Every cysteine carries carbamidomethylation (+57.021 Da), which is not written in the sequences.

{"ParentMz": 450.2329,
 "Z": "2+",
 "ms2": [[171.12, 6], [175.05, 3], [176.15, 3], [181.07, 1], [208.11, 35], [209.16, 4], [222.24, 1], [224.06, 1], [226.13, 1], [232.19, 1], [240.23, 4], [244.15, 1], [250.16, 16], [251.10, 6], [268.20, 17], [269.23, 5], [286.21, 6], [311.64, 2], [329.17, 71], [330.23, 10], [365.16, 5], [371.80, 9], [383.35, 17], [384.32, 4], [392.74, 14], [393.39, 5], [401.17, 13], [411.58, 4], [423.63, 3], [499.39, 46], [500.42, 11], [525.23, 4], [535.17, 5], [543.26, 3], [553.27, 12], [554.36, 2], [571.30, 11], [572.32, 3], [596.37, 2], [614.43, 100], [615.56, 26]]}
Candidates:
1) (ac)-DKDGIPGR: probable
Molecular formula: C37H62N12O14
Monoisotopic mass: 898.4508 Da
Precursor error: +0.4 ppm
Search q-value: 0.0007
From protein: Large ribosomal subunit protein uL2 (rplB, P42919)
Protein positions: 70-77
Protein's organism: Bacillus subtilis
Order not fixed by the main ion series: G4-I5
Annotation: 175.05 = y1 | 232.19 = y2 | 329.17 = y3 | 499.39 = y5 | 250.16 = y5^2 | 614.43 = y6 | 371.80 = y7^2 | 286.21 = b2 | 401.17 = b3 | 571.30 = b5 | 596.37 = y6-H2O | 268.20 = b2-H2O | 553.27 = b5-H2O | 500.42 = y5 iso1 | 572.32 = b5 iso1 | 615.56 = y6 iso1

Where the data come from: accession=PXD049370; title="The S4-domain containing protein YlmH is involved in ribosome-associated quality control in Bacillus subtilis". organism=Bacillus subtilis subsp. subtilis str. 168. Experimental condition: strain: 168; material: cells; medium: LB; extract: anti-FLAG affinity pull-down, in-gel tryptic digest. Proteolysis: trypsin. The instrument in this experiment was Q Exactive Plus. Fragment masses are of low resolution, good to about 0.5 m/z.